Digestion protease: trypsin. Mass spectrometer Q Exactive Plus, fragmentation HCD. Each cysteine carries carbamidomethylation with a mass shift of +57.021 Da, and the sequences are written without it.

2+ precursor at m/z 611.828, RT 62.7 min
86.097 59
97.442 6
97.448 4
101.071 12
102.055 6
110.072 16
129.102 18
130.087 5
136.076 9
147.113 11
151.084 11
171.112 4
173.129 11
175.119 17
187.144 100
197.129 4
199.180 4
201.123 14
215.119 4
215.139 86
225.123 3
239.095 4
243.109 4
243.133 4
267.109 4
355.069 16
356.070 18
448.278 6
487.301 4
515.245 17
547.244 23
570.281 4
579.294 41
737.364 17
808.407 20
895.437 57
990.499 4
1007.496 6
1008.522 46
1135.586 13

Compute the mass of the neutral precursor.
The m/z less the proton mass (1.00728), all multiplied by 2, is 1221.641 Da.

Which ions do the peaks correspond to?
147.11 -> y1 +K, 448.28 -> y4 +TTV, 737.36 -> y7 +SSD, 808.41 -> y8 +A, 895.44 -> y9 +S, 1008.52 -> y10 +I, 215.14 -> b2 +TL, 129.10 -> y1-H2O, 130.09 -> y1-NH3, 197.13 -> b2-H2O, 187.14 -> a2, 173.13 -> int. IS-CO, 201.12 -> int. IS, 86.10 -> Imm-L/I

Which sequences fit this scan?
TLISASSDTTVK [confident]

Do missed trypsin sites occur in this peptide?
None were missed.

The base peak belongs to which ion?
That's a2 at m/z 187.144, in other words the first 2 residues (TL), charge 1+, minus CO.

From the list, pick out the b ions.
b2.